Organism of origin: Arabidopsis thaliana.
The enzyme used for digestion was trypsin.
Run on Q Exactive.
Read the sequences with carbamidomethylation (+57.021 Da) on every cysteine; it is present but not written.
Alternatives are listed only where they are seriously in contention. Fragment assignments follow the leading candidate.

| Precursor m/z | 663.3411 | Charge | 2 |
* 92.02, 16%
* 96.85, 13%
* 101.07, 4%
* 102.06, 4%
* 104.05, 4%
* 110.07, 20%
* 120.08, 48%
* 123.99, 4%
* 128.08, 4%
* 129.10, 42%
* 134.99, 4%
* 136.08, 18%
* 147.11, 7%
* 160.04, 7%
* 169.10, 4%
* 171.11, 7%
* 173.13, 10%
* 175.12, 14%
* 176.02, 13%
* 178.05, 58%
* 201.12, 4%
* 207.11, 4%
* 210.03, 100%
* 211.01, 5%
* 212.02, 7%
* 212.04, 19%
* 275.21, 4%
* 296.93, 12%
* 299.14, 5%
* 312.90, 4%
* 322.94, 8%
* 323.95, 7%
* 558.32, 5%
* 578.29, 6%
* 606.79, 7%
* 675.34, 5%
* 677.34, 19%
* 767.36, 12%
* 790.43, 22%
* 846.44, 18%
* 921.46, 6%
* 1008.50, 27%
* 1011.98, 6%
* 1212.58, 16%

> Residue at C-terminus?
It is lysine (K).

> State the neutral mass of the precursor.
1324.668 Da, from (m/z − 1.00728) × 2.

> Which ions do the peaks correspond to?
147.11 (y1+ +K); 275.21 (y2+ +K); 677.34 (y6+); 790.43 (y7+ +I); 921.46 (y8+ +M); 1008.50 (y9+ +S); 578.29 (y10++ +F); 1212.58 (y11+ +G); 606.79 (y11++); 171.11 (b2+ +IG); 129.10 (y1-H2O+); 102.06 (E immonium); 104.05 (M immonium); 120.08 (F immonium)

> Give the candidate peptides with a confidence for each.
IGFSMISDAEKK, secure, 99%

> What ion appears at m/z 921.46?
The ion observed at m/z 921.46 is y8+. It represents the last 8 residues (MISDAEKK), charge 1+.

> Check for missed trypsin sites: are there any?
1: after K11.